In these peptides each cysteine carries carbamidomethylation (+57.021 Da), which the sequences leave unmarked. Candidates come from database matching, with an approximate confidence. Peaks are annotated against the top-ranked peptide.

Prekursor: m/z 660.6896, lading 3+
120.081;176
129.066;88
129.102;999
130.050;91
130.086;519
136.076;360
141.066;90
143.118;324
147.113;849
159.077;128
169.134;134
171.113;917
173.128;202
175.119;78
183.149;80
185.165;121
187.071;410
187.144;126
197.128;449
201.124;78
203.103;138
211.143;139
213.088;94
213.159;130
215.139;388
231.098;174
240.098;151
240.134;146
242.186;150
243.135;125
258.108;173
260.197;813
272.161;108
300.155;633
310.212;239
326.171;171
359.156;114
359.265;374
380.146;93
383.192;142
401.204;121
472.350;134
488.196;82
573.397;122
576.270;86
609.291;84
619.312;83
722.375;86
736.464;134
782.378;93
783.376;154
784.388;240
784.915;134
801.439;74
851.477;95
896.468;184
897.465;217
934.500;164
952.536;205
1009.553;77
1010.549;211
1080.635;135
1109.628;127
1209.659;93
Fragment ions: 147.113 = y1, 260.197 = y2, 359.265 = y3, 472.350 = y4, 573.397 = y5, 736.464 = y6, 952.536 = y8, 1080.635 = y9, 171.113 = b2, 300.155 = b3, 129.102 = y1-H2O, 130.086 = y1-NH3, 242.186 = y2-H2O, 896.468 = y15-H2O(2+), 143.118 = a2, 272.161 = a3, 159.077 = int. GE-CO, 185.165 = int. LV-CO, 187.071 = int. GE, 187.144 = int. LT-CO, 197.128 = int. LT-H2O, 203.103 = int. TE-CO, 213.088 = int. TE-H2O, 213.159 = int. LV, 215.139 = int. LT, 231.098 = int. TE, 240.098 = int. EQ-H2O, 243.135 = int. EL, 258.108 = int. EQ, 359.156 = int. TEQ, 380.146 = int. TDY, 401.204 = int. GELT, 488.196 = int. TEQE, 136.076 = imm Y
Peptide: LGELTEQEKTDYTLVLK (98%)
Modifications: none
Monoisotopic mass: 1979.0463 Da
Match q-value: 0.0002
Protein match: Peptidase, M24 family protein (TDE_1482, Q73MM6)
Species: Treponema denticola

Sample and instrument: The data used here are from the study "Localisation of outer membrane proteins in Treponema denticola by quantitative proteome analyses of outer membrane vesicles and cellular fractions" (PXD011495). The specimen is from Treponema denticola ATCC 35405. Recorded for this sample: strain: ATCC 35405. Cleavage enzyme: trypsin. Mass spectrometer used: Q Exactive.